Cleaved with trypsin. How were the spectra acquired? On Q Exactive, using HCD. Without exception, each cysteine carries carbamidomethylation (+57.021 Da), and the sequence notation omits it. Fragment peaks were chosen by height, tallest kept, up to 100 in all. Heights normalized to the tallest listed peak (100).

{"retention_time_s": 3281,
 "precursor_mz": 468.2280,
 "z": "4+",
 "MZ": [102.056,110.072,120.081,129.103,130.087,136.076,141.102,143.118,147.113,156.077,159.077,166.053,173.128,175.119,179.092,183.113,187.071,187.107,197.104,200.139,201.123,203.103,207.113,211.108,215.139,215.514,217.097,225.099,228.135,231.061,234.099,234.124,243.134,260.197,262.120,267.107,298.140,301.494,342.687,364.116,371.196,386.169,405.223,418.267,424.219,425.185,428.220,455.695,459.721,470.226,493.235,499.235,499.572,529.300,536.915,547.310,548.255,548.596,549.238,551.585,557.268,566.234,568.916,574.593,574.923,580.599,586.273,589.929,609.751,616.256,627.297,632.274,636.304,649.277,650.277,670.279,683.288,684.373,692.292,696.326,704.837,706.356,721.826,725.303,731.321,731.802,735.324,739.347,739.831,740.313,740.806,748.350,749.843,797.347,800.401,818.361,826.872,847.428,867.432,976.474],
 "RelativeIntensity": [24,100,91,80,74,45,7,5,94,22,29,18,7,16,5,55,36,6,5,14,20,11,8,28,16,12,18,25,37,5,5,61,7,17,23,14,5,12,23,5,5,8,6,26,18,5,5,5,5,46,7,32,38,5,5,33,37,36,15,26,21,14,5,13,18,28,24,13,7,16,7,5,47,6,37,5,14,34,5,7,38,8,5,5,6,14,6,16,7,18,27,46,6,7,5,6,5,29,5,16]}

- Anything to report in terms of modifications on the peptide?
  No modification to report.

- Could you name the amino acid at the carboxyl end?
  Lysine (K).

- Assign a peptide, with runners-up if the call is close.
  LNFSHGTHEYHEGTIK - 0.99

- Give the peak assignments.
  110.07 is imm. H; 147.11 is y1; 120.08 is imm. F; 129.10 is y1-H2O; 130.09 is y1-NH3; 234.12 is internal NF-CO; 636.30 is y11²⁺; 748.35 is y13²⁺; 470.23 is y12³⁺; 136.08 is imm. Y; 499.57 is y13³⁺ M+1; 704.84 is y12²⁺; 548.26 is y14³⁺; 228.14 is b2; 187.07 is internal EG; 684.37 is y6; 547.31 is y5; 499.24 is y13³⁺; 847.43 is y7; 159.08 is internal GT; 211.11 is b2-NH3; 418.27 is y4; 225.10 is internal SH; 586.27 is y15³⁺; 102.06 is imm. E; 342.69 is y6²⁺; 262.12 is internal NF; 557.27 is y9²⁺; 201.12 is y4-NH3²⁺; 424.22 is y7²⁺; 260.20 is y2; 739.35 is b7-H2O; 976.47 is y8; 215.14 is internal TI; 267.11 is internal HE; 200.14 is a2; 797.35 is b14-NH3²⁺; 627.30 is y11-H2O²⁺; 696.33 is y12-NH3²⁺; 739.83 is y13-NH3²⁺; 197.10 is internal SH-CO; 529.30 is y5-H2O

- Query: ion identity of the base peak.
  Peak m/z 110.072 -> imm. H: the immonium ion of histidine.

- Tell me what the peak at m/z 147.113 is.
  The ion y1 gives the peak at m/z 147.113; it corresponds to the last residue (K), charge 1+.

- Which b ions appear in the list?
  b2.